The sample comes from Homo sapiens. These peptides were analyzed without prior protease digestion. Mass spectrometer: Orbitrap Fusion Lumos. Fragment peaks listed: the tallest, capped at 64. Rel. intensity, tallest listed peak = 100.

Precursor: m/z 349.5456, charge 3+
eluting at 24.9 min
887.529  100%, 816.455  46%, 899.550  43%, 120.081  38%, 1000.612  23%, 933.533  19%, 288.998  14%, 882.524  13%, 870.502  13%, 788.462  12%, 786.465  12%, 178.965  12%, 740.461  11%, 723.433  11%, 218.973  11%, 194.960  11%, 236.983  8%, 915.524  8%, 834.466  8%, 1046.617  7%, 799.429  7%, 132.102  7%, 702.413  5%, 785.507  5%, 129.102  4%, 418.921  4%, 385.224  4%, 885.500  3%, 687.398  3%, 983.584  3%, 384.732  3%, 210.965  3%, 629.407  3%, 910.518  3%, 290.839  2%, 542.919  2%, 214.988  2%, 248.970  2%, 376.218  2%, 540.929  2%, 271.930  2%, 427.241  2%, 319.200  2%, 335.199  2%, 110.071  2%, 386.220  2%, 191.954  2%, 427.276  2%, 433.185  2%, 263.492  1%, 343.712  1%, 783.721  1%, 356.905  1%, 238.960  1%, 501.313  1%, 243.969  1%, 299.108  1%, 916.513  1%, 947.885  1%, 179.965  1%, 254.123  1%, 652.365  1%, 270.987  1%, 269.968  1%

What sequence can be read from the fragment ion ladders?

The 3+ precursor ion, m/z 349.5456, has neutral mass 1045.615 Da.

y ladder, read from the C-terminal end, beginning with water plus a proton (19.018):
y1 132.102: +113.084 = L/I
y? 501.313: +369.211 = a gap (residues unknown)
y? 629.407: +128.094 = K
y? 785.507: +156.100 = R
y? 899.550: +114.043 = N
Last y ion to whole peptide (MH+): 147.07 = F

b ions, from the N-terminus, starting at a proton (1.007):
b? 702.413: +701.406 = a gap (residues unknown)
b? 816.455: +114.042 = N
b? 915.524: +99.069 = V
Whole peptide (MH+, less water) minus the last b ion: 113.09 = L/I

b 702.413 plus y 501.313 differs from the neutral mass plus two protons by 156.10 = R

Peptide match FNRKRNVL; calc. mass 1045.614 Da. The masses do not tell L from I, so that choice is not read from the ladders.

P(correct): 99%
Annotated peaks: 120.08 (F immonium), 132.10 (y1), 501.31 (y4), 629.41 (y5), 702.41 (b5), 785.51 (y6), 788.46 (a6), 799.43 (b6-NH3), 816.46 (b6), 882.52 (y7-NH3), 887.53 (a7), 899.55 (y7), 915.52 (b7), 1046.62 (precursor)